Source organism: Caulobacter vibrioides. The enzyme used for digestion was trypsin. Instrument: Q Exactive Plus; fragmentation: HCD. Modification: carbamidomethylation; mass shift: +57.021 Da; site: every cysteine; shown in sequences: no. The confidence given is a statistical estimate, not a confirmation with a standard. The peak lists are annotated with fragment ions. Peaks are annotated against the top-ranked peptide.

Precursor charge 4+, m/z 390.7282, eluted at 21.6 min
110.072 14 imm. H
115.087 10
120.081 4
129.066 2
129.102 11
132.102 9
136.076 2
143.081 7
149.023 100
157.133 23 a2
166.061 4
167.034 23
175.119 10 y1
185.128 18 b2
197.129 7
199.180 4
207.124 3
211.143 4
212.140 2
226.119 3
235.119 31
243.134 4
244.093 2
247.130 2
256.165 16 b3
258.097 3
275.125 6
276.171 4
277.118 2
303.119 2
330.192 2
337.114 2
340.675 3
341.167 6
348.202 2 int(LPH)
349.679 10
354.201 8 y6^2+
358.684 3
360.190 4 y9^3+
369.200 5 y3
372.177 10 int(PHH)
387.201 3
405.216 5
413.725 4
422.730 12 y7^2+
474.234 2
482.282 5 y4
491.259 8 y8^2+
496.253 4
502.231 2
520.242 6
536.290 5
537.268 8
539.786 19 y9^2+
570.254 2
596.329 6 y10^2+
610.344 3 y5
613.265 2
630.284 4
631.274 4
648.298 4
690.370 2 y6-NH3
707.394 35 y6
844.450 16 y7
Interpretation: IAALLPHHPQIGHR, 99%
PTMs: none
Molecular formula: C71H114N24O16
Error: -0.5 ppm
Backbone bonds with an ion: 11 of 13
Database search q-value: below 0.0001
Taxon: Caulobacter vibrioides
Stretches of unproven order: I1-A2, G12-H13